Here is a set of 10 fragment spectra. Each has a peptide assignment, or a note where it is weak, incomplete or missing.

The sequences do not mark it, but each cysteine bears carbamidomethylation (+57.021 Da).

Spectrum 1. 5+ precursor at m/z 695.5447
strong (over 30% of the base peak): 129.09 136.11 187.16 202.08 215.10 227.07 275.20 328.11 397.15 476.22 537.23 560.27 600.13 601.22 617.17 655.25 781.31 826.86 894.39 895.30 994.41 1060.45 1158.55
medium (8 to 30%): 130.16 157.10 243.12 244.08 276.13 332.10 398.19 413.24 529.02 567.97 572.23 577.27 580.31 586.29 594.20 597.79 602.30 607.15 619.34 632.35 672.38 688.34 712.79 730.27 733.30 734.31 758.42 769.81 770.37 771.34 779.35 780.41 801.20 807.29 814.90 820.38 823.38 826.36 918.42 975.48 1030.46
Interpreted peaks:
| m/z | ion |
|---|---|
| 275.20 | y2 +KK |
| 617.17 | y5 +IND |
| 780.41 | y6 +Y |
| 1030.46 | y8 +HL |
| 712.79 | y12^2 |
| 826.36 | y14^2 +IN |
| 215.10 | b2 +LT |
| 476.22 | b4 +NF |
| 129.09 | y1-18 |
| 586.29 | b5-18 |
| 733.30 | b6-18 |
| 820.38 | b7-18 |
| 187.16 | a2 |
| 770.37 | y20^3 or y13^2 |
| 136.11 | imm. Y |
Plausible peptides:
1. LTNFQFSPETVNQNSNINEGHAHLYINDKK with an M+1 precursor, 0.90
Formula: C152H230N44O50
Theoretical neutral mass: 3471.6807 Da
Cleavages seen: 8 of 29
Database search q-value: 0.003
From protein: Uncharacterized protein (Tery_4360, Q10WM2)
Position in protein: 80-109

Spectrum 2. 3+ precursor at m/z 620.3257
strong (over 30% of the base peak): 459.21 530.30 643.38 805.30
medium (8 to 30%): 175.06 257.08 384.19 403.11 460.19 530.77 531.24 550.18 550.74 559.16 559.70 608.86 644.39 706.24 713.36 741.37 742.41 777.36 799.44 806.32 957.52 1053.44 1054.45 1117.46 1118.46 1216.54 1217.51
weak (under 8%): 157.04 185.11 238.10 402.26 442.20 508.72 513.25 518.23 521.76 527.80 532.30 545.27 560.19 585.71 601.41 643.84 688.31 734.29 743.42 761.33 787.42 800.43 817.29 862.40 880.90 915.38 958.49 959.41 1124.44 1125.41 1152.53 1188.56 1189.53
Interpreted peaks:
| m/z | ion |
|---|---|
| 175.06 | y1 +R |
| 402.26 | y4 +GAV |
| 459.21 | y5 +G |
| 530.30 | y6 +A |
| 643.38 | y7 +I |
| 742.41 | y8 +V |
| 799.44 | y9 +G |
| 957.52 | y11 +GT |
| 1054.45 | y12 +P |
| 527.80 | y12^2 |
| 880.90 | y18^2 |
| 734.29 | b6 |
| 805.30 | b7 +A |
| 403.11 | b7^2 |
| 959.41 | b9 +PG |
| 530.77 | b10^2 +T |
| 1117.46 | b11 +G |
| 559.16 | b11^2 |
| 1216.54 | b12 +V |
| 608.86 | b12^2 |
| 157.04 | y1-18 |
| 257.08 | y2-17 |
| 384.19 | y4-18 |
| 513.25 | y6-17 |
| 521.76 | b10-18^2 |
| 550.18 | b11-18^2 |
| 777.36 | a7 |
| 460.19 | y5 M+1 |
| 743.42 | y8 M+1 |
| 800.43 | y9 M+1 |
| 806.32 | b7 M+1 |
| 958.49 | y11 M+1 |
| 1118.46 | b11 M+1 |
| 1217.51 | b12 M+1 |
Plausible peptides:
1. VM[Oxidation]M[Dioxidation]RPAAPGTGVIAGGAVR, 0.75

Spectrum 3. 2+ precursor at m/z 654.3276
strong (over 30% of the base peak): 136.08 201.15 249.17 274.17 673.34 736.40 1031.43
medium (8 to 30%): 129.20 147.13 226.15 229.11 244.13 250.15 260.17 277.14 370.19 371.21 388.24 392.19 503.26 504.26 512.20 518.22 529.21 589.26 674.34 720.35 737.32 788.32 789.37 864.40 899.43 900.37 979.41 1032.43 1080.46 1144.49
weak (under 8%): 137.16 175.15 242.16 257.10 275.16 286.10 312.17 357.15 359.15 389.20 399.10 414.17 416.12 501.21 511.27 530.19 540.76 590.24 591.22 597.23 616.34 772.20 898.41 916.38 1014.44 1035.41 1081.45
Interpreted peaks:
| m/z | ion |
|---|---|
| 147.13 | y1 +K |
| 260.17 | y2 +L |
| 388.24 | y3 +Q |
| 503.26 | y4 +D |
| 616.34 | y5 +I |
| 673.34 | y6 +G |
| 916.38 | y8 +QN[Deamidated] |
| 1031.43 | y9 +D |
| 277.14 | b2 +YL |
| 392.19 | b3 +D |
| 242.16 | y2-18 |
| 370.19 | y3-18 |
| 371.21 | y3-17 |
| 898.41 | y8-18 |
| 899.43 | y8-17 |
| 1014.44 | y9-17 |
| 249.17 | a2 |
| 788.32 | y7 or b7-17 |
| 1144.49 | y10 or b10-17 |
| 504.26 | y4 M+1 |
| 674.34 | y6 M+1 |
| 900.37 | y8-17 M+1 |
| 1032.43 | y9 M+1 |
Plausible peptides:
1. YLDQN[Deamidated]GIDQLK, 0.98
Formula: C57H90N14O21
Theoretical neutral mass: 1306.6405 Da
Cleavages seen: 8 of 10
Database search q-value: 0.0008
From protein: Allophycocyanin, beta subunit (Tery_3835, Q10XZ6)
Position in protein: 18-28

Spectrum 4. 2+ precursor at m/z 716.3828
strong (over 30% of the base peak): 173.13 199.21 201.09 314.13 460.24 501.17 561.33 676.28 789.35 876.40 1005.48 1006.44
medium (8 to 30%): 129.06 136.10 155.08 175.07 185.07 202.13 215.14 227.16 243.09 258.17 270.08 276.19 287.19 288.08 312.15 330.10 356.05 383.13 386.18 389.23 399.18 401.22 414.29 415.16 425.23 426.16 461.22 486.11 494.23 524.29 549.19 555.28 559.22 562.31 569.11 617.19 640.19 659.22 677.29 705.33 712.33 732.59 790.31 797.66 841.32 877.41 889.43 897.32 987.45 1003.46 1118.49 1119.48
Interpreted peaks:
| m/z | ion |
|---|---|
| 276.19 | y2 +EK |
| 389.23 | y3 +I |
| 460.24 | y4 +A |
| 561.33 | y5 +T |
| 676.28 | y6 +N[Deamidated] |
| 789.35 | y7 +L |
| 876.40 | y8 +S |
| 1005.48 | y9 +E |
| 1118.49 | y10 +L |
| 201.09 | b2 +AE |
| 314.13 | b3 +I |
| 129.06 | y1-18 |
| 987.45 | y9-18 |
| 173.13 | a2 |
| 399.18 | a4 |
| 562.31 | y5 M+1 |
| 677.29 | y6 M+1 |
| 790.31 | y7 M+1 |
| 877.41 | y8 M+1 |
| 1006.44 | y9 M+1 |
| 1119.48 | y10 M+1 |
Plausible peptides:
1. AEILESLN[Deamidated]TAIEK, 0.95
Formula: C62H106N14O24
Theoretical neutral mass: 1430.7504 Da
Cleavages seen: 10 of 12
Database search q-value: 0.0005
From protein: Uncharacterized protein (Tery_0600, Q118N0)
Position in protein: 580-592

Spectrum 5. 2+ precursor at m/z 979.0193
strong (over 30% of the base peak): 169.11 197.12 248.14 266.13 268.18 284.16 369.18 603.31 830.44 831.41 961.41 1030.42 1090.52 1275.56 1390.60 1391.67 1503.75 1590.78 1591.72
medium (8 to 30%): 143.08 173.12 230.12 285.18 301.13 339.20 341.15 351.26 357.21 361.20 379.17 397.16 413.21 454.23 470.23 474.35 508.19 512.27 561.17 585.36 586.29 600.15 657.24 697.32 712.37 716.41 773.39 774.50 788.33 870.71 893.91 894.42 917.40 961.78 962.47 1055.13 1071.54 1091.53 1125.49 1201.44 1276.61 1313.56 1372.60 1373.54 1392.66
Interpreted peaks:
| m/z | ion |
|---|---|
| 248.14 | y2 +TK |
| 361.20 | y3 +I |
| 474.35 | y4 +L |
| 603.31 | y5 +E |
| 716.41 | y6 +I |
| 773.39 | y7 +G |
| 830.44 | y8 +G |
| 961.41 | y9 +M |
| 1090.52 | y10 +E |
| 1275.56 | y12 +GQ |
| 1390.60 | y13 +N[Deamidated] |
| 1503.75 | y14 +L |
| 1590.78 | y15 +S |
| 894.42 | y17^2 +PV |
| 268.18 | b3 +GIP |
| 454.23 | b5 +VS |
| 230.12 | y2-18 |
| 585.36 | y5-18 |
| 1372.60 | y13-18 |
| 1373.54 | y13-17 |
| 143.08 | a2 |
| 339.20 | a4 |
| 831.41 | y8 M+1 |
| 1091.53 | y10 M+1 |
| 1276.61 | y12 M+1 |
| 1391.67 | y13 M+1 |
| 1591.72 | y15 M+1 |
Plausible peptides:
1. GIPVSLN[Deamidated]GQEMGGIELITK, 0.95
Formula: C85H145N21O29S
Theoretical neutral mass: 1956.0238 Da
Cleavages seen: 15 of 18
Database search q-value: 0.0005
From protein: Argininosuccinate synthase (argG, Q117P0)
Position in protein: 227-245

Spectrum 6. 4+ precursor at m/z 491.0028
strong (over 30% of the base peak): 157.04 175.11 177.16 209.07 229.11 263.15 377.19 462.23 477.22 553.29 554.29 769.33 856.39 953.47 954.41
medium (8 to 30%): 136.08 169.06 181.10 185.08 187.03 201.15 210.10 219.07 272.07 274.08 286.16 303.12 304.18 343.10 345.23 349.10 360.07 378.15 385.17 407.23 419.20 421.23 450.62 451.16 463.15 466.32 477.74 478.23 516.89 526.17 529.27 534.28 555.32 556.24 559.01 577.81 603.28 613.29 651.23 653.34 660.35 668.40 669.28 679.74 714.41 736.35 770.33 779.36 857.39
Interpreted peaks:
| m/z | ion |
|---|---|
| 175.11 | y1 +R |
| 303.12 | y2 +K |
| 466.32 | y3 +Y |
| 553.29 | y4 +S |
| 668.40 | y5 +N[Deamidated] |
| 769.33 | y6 +T |
| 856.39 | y7 +S |
| 953.47 | y8 +P |
| 477.22 | y8^2 |
| 534.28 | y9^2 +N |
| 577.81 | y10^2 +S |
| 679.74 | y12^2 +GF |
| 736.35 | y13^2 +L |
| 209.07 | b2 +HA |
| 377.19 | b4 +PA |
| 603.28 | b6 +IL |
| 660.35 | b7 +G |
| 157.04 | y1-18 |
| 286.16 | y2-17 |
| 181.10 | a2 |
| 651.23 | y11^2 or y5-17 |
| 136.08 | imm. Y |
| 378.15 | b4 M+1 |
| 554.29 | y4 M+1 |
| 770.33 | y6 M+1 |
| 857.39 | y7 M+1 |
| 954.41 | y8 M+1 |
Plausible peptides:
1. HAPAILGFSNPSTN[Deamidated]SYKR, 0.95
Formula: C87H133N25O27
Theoretical neutral mass: 1959.9803 Da
Cleavages seen: 15 of 17
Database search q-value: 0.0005

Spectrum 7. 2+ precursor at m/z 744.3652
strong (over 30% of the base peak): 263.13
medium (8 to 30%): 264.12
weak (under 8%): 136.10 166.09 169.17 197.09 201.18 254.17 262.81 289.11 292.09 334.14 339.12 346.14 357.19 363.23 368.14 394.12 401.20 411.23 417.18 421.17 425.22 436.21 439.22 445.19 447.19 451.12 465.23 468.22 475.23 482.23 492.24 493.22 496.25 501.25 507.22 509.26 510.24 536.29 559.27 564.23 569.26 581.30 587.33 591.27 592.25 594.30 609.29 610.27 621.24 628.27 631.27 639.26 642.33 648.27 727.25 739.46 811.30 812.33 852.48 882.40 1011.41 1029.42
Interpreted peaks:
| m/z | ion |
|---|---|
| 166.09 | y1 +F |
| 263.13 | y2 +P |
| 609.29 | b6 |
| 1029.42 | b10 |
| 591.27 | b6-18 |
| 811.30 | b8-18 |
| 363.23 | a4 |
| 510.24 | a5 |
| 581.30 | a6 |
| 136.10 | imm. Y |
| 812.33 | b8-18 M+1 |
Plausible peptides:
1. GLGYFAGYAEPVPF, 0.75

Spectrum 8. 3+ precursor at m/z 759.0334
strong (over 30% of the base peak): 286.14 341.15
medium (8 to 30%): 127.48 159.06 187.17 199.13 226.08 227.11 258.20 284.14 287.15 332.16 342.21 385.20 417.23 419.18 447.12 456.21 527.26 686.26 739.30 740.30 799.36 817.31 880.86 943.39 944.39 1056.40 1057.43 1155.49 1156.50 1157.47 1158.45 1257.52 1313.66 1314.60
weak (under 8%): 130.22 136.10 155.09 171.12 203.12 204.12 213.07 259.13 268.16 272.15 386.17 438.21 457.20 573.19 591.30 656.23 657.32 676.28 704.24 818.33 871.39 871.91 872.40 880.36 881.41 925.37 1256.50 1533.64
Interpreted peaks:
| m/z | ion |
|---|---|
| 204.12 | y2 +GK |
| 341.15 | y3 +H |
| 171.12 | y3^2 |
| 456.21 | y4 +N[Deamidated] |
| 527.26 | y5 +A |
| 656.23 | y6 +E |
| 943.39 | y8 +WT |
| 1056.40 | y9 +L |
| 1256.50 | y11 +SL |
| 1313.66 | y12 +G |
| 1533.64 | y14 +GY |
| 880.86 | y16^2 +PE |
| 286.14 | b2 +VW |
| 385.20 | b3 +V |
| 799.36 | b7 |
| 187.17 | y2-17 |
| 438.21 | y4-18 |
| 925.37 | y8-18 |
| 871.39 | y16-18^2 |
| 268.16 | b2-18 |
| 1314.60 | b12-18 |
| 258.20 | a2 |
| 739.30 | y7-18 or y13^2 |
| 136.10 | imm. Y |
| 159.06 | imm. W |
| 386.17 | b3 M+1 |
| 457.20 | y4 M+1 |
Plausible peptides:
1. VWVMPEGYGSLLWTEAN[Deamidated]HGK, 0.98
Formula: C105H151N25O30S
Theoretical neutral mass: 2274.0779 Da
Cleavages seen: 14 of 19
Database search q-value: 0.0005
From protein: Uncharacterized protein (Tery_4593, Q10W05)
Position in protein: 176-195

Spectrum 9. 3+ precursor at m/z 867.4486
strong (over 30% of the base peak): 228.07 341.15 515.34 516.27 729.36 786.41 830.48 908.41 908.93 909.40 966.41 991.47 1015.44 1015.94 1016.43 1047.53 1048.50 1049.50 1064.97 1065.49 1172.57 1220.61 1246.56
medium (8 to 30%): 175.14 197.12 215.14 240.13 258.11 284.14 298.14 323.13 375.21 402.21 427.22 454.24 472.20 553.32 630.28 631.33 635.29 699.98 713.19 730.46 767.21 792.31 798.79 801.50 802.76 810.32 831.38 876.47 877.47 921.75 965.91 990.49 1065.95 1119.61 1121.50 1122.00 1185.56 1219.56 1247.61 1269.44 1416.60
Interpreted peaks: no assignments
Plausible peptides: not identified

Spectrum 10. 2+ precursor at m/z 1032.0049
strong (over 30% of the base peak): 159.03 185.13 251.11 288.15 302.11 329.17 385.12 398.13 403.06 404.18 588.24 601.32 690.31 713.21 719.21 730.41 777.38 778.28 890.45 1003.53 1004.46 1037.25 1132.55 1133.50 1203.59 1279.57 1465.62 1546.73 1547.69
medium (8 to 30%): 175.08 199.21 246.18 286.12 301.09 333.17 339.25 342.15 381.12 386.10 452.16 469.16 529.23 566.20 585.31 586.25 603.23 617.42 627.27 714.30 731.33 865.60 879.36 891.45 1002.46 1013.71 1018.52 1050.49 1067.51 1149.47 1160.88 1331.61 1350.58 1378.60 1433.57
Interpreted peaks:
| m/z | ion |
|---|---|
| 175.08 | y1 +R |
| 246.18 | y2 +A |
| 690.31 | y6 |
| 777.38 | y7 +S |
| 890.45 | y8 +L |
| 1018.52 | y9 +Q |
| 1132.55 | y10 +N |
| 1279.57 | y11 +F |
| 1350.58 | y12 +A |
| 185.13 | b2 +AL |
| 713.21 | b7 |
| 865.60 | y16-18^2 |
| 452.16 | b5-18 |
| 288.15 | a3 |
| 778.28 | y7 M+1 |
| 891.45 | y8 M+1 |
| 1133.50 | y10 M+1 |
Plausible peptides:
1. ALMPGENAFNQLSPFAEAR, 0.99
Formula: C91H139N25O28S
Theoretical neutral mass: 2061.9942 Da
Cleavages seen: 10 of 18
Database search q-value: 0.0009
From protein: Amine oxidase (Tery_1383, Q115Y4)
Position in protein: 544-562

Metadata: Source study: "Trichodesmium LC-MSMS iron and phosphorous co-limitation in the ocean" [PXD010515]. The sample analysed here came from Trichodesmium erythraeum IMS101. Recorded for this sample: strain: IMS101. The digesting enzyme was trypsin. For these measurements the instrument was Orbitrap Fusion. MS2 resolution: low (0.5 m/z tolerance).